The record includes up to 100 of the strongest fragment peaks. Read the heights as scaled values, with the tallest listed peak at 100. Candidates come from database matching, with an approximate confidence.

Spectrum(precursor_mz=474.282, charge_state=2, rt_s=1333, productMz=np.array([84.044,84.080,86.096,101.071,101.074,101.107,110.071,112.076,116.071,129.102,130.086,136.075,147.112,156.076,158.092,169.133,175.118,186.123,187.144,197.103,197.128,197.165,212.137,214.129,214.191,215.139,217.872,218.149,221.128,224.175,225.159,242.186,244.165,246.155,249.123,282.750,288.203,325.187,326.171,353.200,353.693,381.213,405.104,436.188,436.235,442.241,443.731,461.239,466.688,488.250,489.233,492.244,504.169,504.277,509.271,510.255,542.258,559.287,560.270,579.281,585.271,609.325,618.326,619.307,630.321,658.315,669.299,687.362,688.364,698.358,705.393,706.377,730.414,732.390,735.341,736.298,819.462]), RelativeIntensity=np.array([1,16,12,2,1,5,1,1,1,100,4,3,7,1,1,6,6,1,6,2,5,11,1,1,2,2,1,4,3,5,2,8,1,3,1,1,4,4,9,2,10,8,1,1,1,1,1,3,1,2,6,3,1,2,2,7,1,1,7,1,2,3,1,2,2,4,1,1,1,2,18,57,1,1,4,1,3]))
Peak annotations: 147.112 is y1+ | 218.149 is y2+ | 381.213 is y3+ | 510.255 is y4+ | 609.325 is y5+ | 706.377 is y6+ | 353.693 is y6++ | 819.462 is y7+ | 242.186 is b2+ | 730.414 is b6+ | 129.102 is y1-H2O+ | 130.086 is y1-NH3+ | 492.244 is y4-H2O+ | 224.175 is b2-H2O+ | 225.159 is b2-NH3+ | 101.107 is a1+ | 214.191 is a2+ | 326.171 is internal PVQ[Deamidated] | 489.233 is internal PVQ[Deamidated]Y | 560.270 is internal PVQ[Deamidated]YA | 84.080 is imm. K-NH3 | 86.096 is imm. L/I | 136.075 is imm. Y
First choice: KIPVQ[Deamidated]YAK
Match probability: 98%
Next best: none found
Modified residues: deamidation on Q5
Theoretical neutral mass: 946.5488 Da
Share of listed intensity explained: 68%
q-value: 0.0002
Protein: Protein translocase subunit SecY (secY, A0A0H5B617)
Location: 243-250
Taxon: Prevotella intermedia
Precursor neutral mass: 946.549 Da
Order not shown by the fragments: none

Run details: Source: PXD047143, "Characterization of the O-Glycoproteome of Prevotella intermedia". Taxon: Prevotella intermedia ATCC 25611 = DSM 20706. Experimental condition: strain: ATCC 25611. The proteins underwent trypsin digestion. Instrument used: Orbitrap Fusion Lumos.